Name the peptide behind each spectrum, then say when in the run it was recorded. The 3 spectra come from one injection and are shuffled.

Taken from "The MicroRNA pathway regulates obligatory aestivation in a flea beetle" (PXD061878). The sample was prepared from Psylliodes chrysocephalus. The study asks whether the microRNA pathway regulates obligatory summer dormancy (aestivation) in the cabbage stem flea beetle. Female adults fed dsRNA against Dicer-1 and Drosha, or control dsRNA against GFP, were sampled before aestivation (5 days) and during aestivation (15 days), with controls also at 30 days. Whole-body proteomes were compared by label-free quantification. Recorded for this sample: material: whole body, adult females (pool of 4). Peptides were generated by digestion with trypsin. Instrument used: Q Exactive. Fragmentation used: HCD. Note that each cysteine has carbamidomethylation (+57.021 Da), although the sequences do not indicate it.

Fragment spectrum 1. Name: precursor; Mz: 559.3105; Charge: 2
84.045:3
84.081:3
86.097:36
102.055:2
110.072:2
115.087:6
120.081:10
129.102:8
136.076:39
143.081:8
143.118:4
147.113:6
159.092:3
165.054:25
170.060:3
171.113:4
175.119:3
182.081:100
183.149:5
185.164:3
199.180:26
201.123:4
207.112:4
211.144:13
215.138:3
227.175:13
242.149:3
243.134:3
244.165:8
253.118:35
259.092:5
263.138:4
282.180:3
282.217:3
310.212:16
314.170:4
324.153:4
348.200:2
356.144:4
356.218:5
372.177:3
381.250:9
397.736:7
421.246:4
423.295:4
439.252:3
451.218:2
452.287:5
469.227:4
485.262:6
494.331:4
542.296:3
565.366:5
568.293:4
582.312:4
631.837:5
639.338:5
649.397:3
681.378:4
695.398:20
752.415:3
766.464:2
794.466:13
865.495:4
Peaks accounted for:
182.081,y1
253.118,y2
324.153,y3
227.175,b2
356.218,b3
485.262,b4
582.312,b5
695.398,b6
794.466,b7
865.495,b8
199.180,a2
115.087,AA-CO internal
143.081,AA internal
143.118,VA-CO internal
171.113,VA internal
183.149,PL-CO internal
211.144,PL internal
215.138,IE-CO internal
242.149,VAA internal
243.134,IE internal
259.092,EE internal
310.212,PLV internal
356.144,EEP internal
372.177,IEE internal
381.250,PLVA internal
439.252,EPLV internal
452.287,PLVAA internal
469.227,IEEP internal
84.045,imm(E-H2O)
86.097,imm(L/I)
102.055,imm(E)
136.076,imm(Y)
Matches:
1) LIEEPLVAAY (very high)
Retention time: 66.9 min

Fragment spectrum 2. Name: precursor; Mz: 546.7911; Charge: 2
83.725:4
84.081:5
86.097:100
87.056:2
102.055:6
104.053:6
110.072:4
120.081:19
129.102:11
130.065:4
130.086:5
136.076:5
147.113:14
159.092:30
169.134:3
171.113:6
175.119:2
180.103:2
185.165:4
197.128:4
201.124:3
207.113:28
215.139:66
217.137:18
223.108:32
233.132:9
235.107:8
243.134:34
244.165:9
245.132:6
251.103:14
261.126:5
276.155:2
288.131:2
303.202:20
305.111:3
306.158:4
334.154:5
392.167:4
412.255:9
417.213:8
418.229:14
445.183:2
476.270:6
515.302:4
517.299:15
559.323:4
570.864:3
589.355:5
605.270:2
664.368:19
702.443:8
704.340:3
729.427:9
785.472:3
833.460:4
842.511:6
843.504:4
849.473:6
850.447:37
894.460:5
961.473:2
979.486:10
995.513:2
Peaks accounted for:
147.113,y1
303.202,y3
418.229,y4
517.299,y5
664.368,y6
850.447,y7
979.486,y8
243.134,b2
129.102,y1-H2O
130.086,y1-NH3
417.213,y7-NH3²⁺
961.473,y8-H2O
215.139,a2
306.158,WF-CO internal
334.154,WF internal
84.081,imm(K-NH3)
86.097,imm(L/I)
102.055,imm(E)
120.081,imm(F)
159.092,imm(W)
Matches:
1) IEWFVN[Deamidated]GVK (very high)
Retention time: 53.2 min

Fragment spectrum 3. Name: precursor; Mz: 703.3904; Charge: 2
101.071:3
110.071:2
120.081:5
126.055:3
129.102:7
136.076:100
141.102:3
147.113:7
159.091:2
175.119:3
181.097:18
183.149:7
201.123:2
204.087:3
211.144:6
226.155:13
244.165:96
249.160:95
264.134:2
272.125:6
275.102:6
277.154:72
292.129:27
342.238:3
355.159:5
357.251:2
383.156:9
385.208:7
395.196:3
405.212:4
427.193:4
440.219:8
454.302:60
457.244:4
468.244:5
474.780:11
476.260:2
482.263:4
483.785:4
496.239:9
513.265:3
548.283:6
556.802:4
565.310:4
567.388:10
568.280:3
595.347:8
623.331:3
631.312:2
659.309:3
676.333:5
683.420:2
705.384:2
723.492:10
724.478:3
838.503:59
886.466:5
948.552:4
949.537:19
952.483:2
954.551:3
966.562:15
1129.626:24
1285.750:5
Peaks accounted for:
147.113,y1
244.165,y2
357.251,y3
454.302,y4
567.388,y5
838.503,y8
966.562,y9
483.785,y9²⁺
1129.626,y10
277.154,b2
440.219,b3
568.280,b4
952.483,b8
129.102,y1-H2O
226.155,y2-H2O
949.537,y9-NH3
556.802,y10-NH3²⁺
249.160,a2
183.149,IP-CO internal
211.144,IP internal
264.134,YQ-CO internal
272.125,N[Deamidated]GV internal
292.129,YQ internal
385.208,N[Deamidated]GVI internal
405.212,LYQ internal
101.071,imm(Q)
136.076,imm(Y)
Matches:
1) YLYQN[Deamidated]GVIPIPK (high)
Retention time: 59.6 min